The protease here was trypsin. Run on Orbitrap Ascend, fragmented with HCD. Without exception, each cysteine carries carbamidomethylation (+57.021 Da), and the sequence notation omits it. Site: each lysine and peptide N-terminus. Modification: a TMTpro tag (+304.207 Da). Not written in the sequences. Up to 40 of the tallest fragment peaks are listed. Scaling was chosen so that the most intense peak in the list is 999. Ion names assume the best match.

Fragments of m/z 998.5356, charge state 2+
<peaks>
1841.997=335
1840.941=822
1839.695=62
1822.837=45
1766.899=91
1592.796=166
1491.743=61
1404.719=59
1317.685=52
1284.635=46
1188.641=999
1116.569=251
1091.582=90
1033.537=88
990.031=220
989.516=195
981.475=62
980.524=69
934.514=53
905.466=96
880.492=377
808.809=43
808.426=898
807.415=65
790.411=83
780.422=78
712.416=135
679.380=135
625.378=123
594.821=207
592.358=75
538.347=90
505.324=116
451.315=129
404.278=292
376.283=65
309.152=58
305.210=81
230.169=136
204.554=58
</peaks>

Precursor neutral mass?
1995.057 Da = 2 × (m/z − 1.00728).

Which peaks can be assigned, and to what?
451.32 = y1 +K | 538.35 = y2 +S | 625.38 = y3 +S | 712.42 = y4 +S | 880.49 = y6 +PA | 1091.58 = y8 +PN | 1188.64 = y9 +P | 594.82 = y9(2+) | 1317.69 = y10 +E | 1404.72 = y11 +S | 1491.74 = y12 +S | 1592.80 = y13 +T | 404.28 = b1 +V | 505.32 = b2 +T | 592.36 = b3 +S | 679.38 = b4 +S | 808.43 = b5 +E | 905.47 = b6 +P | 1116.57 = b8 +PN | 790.41 = b5-H2O | 376.28 = a1 | 989.52 = p-H2O(2+) | 990.03 = p-NH3(2+) | 309.15 = internal-PPN | 305.21 = intact tag

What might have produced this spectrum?
VTSSEPPNPASSSK
Conf.: 0.99
Also possible: -

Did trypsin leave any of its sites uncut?
No missed sites.

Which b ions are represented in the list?
b1, b2, b3, b4, b5, b6 and b8.

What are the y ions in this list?
y1, y2, y3, y4, y6, y8, y9, y10, y11, y12 and y13.